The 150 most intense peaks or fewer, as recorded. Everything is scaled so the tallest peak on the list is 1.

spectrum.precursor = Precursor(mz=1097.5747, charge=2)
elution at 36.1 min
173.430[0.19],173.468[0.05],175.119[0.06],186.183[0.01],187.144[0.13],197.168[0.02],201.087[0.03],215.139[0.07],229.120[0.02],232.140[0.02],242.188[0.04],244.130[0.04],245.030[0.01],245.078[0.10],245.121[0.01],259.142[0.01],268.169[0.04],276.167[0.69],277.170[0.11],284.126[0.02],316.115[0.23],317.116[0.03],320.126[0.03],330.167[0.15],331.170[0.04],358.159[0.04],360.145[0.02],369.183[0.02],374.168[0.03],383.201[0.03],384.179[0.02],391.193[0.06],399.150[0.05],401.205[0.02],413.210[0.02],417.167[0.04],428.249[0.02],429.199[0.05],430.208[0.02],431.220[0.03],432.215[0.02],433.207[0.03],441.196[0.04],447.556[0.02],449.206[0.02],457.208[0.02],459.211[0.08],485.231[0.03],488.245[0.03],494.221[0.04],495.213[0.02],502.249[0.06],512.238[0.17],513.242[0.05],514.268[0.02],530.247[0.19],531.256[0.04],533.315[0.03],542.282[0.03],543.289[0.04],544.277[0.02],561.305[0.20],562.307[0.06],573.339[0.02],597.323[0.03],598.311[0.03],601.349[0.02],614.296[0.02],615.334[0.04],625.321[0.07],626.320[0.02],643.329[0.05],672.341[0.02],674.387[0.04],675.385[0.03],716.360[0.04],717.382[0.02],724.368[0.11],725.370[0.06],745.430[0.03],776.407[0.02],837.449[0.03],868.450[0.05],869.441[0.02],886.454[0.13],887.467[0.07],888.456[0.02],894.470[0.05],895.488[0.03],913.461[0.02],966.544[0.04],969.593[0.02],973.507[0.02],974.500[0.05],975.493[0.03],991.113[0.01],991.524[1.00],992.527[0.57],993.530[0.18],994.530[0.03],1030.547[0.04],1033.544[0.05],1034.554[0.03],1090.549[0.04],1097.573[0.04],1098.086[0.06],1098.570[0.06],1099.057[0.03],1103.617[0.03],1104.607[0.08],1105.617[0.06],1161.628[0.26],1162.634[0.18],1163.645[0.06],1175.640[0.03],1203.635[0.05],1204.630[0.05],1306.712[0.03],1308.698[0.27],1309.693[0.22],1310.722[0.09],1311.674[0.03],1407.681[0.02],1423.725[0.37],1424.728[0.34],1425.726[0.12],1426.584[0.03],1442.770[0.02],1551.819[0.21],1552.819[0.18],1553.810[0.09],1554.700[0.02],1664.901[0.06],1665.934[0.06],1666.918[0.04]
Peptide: TLDEALKDFGIPGIYGIDTR
Estimated probability: 0.99
PTMs: none
Elemental formula: C99H156N24O32
Mass error: +1.4 ppm
Matched intensity: 80%
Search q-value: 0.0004
From protein: Carbamoyl phosphate synthase small chain (carA, Q8RG87)
Residues: 96-115
Taxon: Fusobacterium nucleatum
Ions assigned: 175.119 y1+ +R, 276.167 y2+ +T, 391.193 y3+ +D, 561.305 y5+ +GI, 724.368 y6+ +Y, 837.449 y7+ +I, 894.470 y8+ +G, 991.524 y9+ +P, 1104.607 y10+ +I, 1161.628 y11+ +G, 1308.698 y12+ +F, 1423.725 y13+ +D, 1551.819 y14+ +K, 776.407 y14++, 1664.901 y15+ +L, 215.139 b2+ +TL, 330.167 b3+ +D, 459.211 b4+ +E, 530.247 b5+ +A, 643.329 b6+ +L, 886.454 b8+ +KD, 1090.549 b10+ +FG, 1203.635 b11+ +I, 259.142 y2-NH3+, 374.168 y3-NH3+, 543.289 y5-H2O+, 544.277 y5-NH3+, 973.507 y9-H2O+, 974.500 y9-NH3+, 441.196 b4-H2O+, 512.238 b5-H2O+, 625.321 b6-H2O+, 868.450 b8-H2O+, 187.144 a2+, 502.249 a5+, 615.334 a6+, 1175.640 a11+, 1097.573 p++, 201.087 int EA, 229.120 int LD, 242.188 int LK, 244.130 int KD, 245.078 int DE, 268.169 int GIP, 316.115 int DEA, 320.126 int DFG, 358.159 int LDE, 428.249 int ALKD, 429.199 int LDEA, 433.207 int DFGI, 449.206 int YGID, 277.170 y2+ M+1, 317.116 int DEA M+1, 331.170 b3+ M+1, 513.242 b5-H2O+ M+1, 562.307 y5+ M+1, 626.320 b6-H2O+ M+1, 725.370 y6+ M+1, 992.527 y9+ M+1, 993.530 y9+ M+2, 994.530 y9+ M+3, 1105.617 y10+ M+1, 1162.634 y11+ M+1, 1163.645 y11+ M+2, 1204.630 b11+ M+1, 1309.693 y12+ M+1, 1424.728 y13+ M+1, 1425.726 y13+ M+2, 1552.819 y14+ M+1, 1553.810 y14+ M+2

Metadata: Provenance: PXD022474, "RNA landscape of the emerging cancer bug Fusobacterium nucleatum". Sampled organism(s): Fusobacterium nucleatum subsp. nucleatum ATCC 23726. Sample conditions: strain: ATCC 23726. Protease used: trypsin. MS/MS on Orbitrap Fusion, fragmentation by HCD.